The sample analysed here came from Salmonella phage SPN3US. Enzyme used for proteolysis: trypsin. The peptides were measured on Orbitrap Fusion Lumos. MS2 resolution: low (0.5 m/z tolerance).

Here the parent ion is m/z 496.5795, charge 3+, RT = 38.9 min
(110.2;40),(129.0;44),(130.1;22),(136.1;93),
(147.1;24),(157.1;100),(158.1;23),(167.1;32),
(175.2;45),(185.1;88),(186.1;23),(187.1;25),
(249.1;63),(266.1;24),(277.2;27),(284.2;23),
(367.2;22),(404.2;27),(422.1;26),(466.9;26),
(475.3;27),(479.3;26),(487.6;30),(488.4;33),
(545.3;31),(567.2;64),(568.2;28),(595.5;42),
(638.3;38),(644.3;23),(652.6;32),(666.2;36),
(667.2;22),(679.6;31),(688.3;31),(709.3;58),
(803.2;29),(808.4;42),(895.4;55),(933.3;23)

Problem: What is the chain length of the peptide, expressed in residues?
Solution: The peptide is 14 residues long.

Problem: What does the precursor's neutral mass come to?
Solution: Neutral mass = 3 × (m/z − 1.00728) = 1486.717 Da.

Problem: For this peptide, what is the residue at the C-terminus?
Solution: R (arginine).

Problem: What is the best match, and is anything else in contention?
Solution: LANTGVEHVYGGDR
Est. probability: 0.99

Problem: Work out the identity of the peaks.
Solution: Imm-H at 110.2 | Imm-Y at 136.1 | a2 or y1-H2O at 157.1 | b2-H2O at 167.1 | y1 at 175.2 | b2 at 185.1 | y5²⁺ at 284.2 | y4 at 404.2 | y8²⁺ at 466.9 | y5 at 567.2 | y5 iso1 at 568.2 | y11²⁺ at 595.5 | y12²⁺ at 652.6 | y6 at 666.2 | y13²⁺ at 688.3 | y7 at 803.2